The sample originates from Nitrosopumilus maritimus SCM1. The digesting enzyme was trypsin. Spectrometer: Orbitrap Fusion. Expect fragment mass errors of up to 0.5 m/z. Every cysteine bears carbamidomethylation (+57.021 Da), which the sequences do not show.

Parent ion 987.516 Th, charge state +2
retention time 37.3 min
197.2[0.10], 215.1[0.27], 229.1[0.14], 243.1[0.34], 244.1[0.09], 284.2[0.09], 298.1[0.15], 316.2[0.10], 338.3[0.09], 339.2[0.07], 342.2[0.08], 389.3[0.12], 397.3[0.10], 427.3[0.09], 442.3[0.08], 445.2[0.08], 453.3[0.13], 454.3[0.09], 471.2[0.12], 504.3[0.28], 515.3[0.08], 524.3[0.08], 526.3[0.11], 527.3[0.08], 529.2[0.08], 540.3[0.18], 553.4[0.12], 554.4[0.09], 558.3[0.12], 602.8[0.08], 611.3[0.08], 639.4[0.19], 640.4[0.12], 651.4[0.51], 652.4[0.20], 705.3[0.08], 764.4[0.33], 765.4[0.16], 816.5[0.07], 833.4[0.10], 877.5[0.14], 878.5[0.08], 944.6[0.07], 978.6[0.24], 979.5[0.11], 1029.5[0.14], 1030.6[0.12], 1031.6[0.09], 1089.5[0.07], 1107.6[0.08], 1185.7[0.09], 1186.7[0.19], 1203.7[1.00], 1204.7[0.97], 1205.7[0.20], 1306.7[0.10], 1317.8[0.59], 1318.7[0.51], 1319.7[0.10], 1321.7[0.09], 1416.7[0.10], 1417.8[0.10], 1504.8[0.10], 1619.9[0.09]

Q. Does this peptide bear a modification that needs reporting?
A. No reportable modification.

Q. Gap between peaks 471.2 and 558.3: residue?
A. The step is 87.1; serine (S) has residue mass 87.0 and matches it.

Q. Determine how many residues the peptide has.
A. It has 17 residues.

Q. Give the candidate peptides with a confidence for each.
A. EIIDSVNPQTIIFDNQK (confidence 99%)

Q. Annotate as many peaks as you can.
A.
1203.7 y10
1317.8 y11
1318.7 y11 isotope
651.4 y5
243.1 b2
764.4 y6
504.3 y4
215.1 a2
652.4 y5 isotope
639.4 b6-H2O
1186.7 y10-NH3
540.3 b5-H2O
765.4 y6 isotope
877.5 y7
453.3 b4-H2O
389.3 y3
471.2 b4
558.3 b5
1416.7 y12
1417.8 y12 isotope
1306.7 b12-NH3
1185.7 y10-H2O
338.3 b3-H2O
878.5 y7 isotope
1089.5 y9-NH3